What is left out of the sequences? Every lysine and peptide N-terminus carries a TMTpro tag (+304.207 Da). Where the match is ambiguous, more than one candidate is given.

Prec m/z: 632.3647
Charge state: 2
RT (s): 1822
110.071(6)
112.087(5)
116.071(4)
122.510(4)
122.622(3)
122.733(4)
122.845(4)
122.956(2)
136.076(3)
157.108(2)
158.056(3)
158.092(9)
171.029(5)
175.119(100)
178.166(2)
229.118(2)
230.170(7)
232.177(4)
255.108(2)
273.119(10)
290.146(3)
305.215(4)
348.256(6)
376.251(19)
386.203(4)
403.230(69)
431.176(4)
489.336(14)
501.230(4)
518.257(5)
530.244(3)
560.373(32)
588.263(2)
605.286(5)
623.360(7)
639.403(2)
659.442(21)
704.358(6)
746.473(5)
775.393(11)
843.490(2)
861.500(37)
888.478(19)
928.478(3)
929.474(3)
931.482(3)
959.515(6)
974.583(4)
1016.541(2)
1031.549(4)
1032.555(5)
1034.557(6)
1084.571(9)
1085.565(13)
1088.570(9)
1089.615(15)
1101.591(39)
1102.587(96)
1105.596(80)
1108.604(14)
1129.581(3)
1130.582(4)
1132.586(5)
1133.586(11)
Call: ALAVSDLN(+0.98)R
Reliability: 0.99
Modifications: deamidation on N8; Monoisotopic mass: 1262.7155 Da; Error: -0.5 ppm; Share of listed intensity explained: 53%; Bonds covered: 8 of 8; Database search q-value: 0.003; Observed mass: 1262.715 Da
Peak labels: 112.09: R-NH3 immonium, 157.11: y1-H2O, 158.09: y1-NH3, 175.12: y1, 229.12: internal-DL, 273.12: y2-NH3, 290.15: y2, 305.22: tag ion, 348.26: a1, 376.25: b1, 386.20: y3-NH3, 403.23: y3, 431.18: internal-SDLN(+0.98), 489.34: b2, 501.23: y4-NH3, 518.26: y4, 560.37: b3, 588.26: y5-NH3, 605.29: y5, 623.36: parent-H2O 2+, 659.44: b4, 704.36: y6, 746.47: b5, 775.39: y7, 843.49: b6-H2O, 861.50: b6, 888.48: y8, 974.58: b7, 1089.62: b8

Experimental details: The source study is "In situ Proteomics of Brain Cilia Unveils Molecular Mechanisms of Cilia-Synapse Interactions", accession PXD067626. organism=Mus musculus. Conditions of this sample: extract: streptavidin-enriched biotinylated proteins; fraction: fraction 4. Peptides were generated by digestion with trypsin. Fragmentation: HCD.